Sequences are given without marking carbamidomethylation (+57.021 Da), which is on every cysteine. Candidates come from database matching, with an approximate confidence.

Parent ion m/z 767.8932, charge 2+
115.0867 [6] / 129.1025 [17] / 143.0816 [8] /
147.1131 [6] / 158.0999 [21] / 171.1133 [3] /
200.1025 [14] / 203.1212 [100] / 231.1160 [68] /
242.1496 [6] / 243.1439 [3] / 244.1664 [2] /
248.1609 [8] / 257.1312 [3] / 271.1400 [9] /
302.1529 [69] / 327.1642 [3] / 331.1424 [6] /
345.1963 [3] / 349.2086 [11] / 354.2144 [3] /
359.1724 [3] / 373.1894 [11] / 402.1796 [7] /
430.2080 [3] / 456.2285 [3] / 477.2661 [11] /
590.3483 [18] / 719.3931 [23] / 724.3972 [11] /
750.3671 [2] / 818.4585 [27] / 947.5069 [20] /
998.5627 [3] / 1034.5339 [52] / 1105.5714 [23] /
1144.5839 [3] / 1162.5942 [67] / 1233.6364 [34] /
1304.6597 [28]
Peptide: MVAAGASEVELQTTK [0.99]
Elemental formula: C64H111N17O24S
Calculated mass: 1533.7709 Da
Precursor mass error: +0.6 ppm
Intensity explained: 90%
Neutral mass: 1533.772 Da
Order not shown by the fragments: M1-V2
What each peak is:
  115.0867 int. AA-CO
  129.1025 y1-H2O
  143.0816 int. AA
  147.1131 y1
  171.1133 int. VA
  200.1025 int. AAG
  203.1212 a2
  231.1160 b2
  242.1496 int. LQ
  248.1609 y2
  271.1400 int. AAGA
  302.1529 b3
  345.1963 a4
  349.2086 y3
  373.1894 b4
  430.2080 b5
  477.2661 y4
  590.3483 y5
  719.3931 y6
  818.4585 y7
  947.5069 y8
  1034.5339 y9
  1105.5714 y10
  1144.5839 y11-H2O
  1162.5942 y11
  1233.6364 y12
  1304.6597 y13

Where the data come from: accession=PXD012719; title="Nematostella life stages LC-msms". Sample origin: Nematostella vectensis. Enzyme used for proteolysis: trypsin. The instrument in this experiment was Q Exactive. Peaks come from MaxQuant's processed lists, in which most multiply charged fragments are given as 1+.